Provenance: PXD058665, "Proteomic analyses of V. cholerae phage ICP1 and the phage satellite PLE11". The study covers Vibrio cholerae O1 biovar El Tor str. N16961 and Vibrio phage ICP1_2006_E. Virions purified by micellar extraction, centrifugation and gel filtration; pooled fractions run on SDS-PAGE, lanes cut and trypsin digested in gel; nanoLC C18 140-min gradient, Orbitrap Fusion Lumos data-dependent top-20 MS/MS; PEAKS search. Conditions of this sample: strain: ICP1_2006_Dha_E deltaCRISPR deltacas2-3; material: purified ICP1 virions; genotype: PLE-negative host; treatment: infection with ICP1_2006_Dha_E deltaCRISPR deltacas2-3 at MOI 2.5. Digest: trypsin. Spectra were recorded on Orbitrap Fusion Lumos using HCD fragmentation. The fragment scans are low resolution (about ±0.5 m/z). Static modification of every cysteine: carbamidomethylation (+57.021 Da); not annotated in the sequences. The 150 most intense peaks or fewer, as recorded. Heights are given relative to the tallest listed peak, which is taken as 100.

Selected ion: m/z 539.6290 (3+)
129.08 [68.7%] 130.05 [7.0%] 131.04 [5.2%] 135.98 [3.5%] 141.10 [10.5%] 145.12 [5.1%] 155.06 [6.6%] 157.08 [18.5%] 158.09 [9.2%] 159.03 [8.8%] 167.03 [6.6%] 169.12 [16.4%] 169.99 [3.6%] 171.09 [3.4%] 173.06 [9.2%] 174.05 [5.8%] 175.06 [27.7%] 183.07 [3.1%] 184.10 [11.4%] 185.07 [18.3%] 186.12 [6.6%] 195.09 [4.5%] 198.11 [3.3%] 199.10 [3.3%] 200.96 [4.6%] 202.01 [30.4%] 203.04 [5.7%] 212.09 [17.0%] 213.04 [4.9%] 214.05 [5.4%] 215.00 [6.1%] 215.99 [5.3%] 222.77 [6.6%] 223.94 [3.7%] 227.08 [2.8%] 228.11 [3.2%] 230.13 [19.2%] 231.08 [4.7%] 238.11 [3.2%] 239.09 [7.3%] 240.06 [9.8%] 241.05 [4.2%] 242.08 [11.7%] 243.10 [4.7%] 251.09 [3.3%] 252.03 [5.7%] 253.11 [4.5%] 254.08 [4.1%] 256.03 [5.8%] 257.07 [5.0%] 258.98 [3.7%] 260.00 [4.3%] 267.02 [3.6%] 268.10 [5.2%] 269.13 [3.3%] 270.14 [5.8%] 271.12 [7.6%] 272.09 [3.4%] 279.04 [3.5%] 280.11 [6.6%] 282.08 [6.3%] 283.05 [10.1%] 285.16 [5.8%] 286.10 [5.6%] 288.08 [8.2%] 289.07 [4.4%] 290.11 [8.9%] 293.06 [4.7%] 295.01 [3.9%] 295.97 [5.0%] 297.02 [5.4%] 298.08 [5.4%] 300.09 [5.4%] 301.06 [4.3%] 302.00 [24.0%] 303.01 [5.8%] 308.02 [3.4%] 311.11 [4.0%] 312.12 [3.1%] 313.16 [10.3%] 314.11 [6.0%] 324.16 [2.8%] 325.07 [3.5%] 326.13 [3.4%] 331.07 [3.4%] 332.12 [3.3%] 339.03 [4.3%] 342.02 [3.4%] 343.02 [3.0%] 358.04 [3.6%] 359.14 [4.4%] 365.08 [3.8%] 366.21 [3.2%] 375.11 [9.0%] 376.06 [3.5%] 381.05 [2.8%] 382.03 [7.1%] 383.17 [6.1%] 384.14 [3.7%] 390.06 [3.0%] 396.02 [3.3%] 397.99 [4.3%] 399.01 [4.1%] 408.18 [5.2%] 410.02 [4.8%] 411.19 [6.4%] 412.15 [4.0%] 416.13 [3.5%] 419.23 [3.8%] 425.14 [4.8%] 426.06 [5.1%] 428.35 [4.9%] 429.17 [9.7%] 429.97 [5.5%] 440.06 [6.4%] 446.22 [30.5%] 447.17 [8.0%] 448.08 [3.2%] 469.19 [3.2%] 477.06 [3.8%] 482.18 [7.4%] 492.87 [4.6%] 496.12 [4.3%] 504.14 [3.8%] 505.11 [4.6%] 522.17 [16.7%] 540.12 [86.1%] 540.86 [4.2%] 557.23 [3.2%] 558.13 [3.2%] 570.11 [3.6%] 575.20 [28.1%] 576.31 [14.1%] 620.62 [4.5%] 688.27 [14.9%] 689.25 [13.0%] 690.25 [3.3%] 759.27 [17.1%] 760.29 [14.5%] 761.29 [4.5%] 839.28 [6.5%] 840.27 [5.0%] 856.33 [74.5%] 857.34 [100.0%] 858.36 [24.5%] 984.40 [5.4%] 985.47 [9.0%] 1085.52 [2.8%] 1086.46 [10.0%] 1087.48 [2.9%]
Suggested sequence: SNTGTATKPAIEASLR - 0.99
Modified residues: none; Molecular formula: C67H117N21O25; Calculated monoisotopic mass: 1615.8529 Da; Matched intensity: 24%; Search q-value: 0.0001; Protein match: Putative baseplate component (ORF73, F1D195); Location: 280-295; Precursor neutral mass: 1615.865 Da
Explained peaks:
157.08	y1-H2O
175.06	y1
202.01	b2
288.08	y2
375.11	y3
429.17	y4-NH3 or y8 2+
446.22	y4
447.17	y4 13C
522.17	b11 2+
575.20	y5
576.31	y5 13C
688.27	y6
759.27	y7
856.33	y8
984.40	y9
1085.52	y10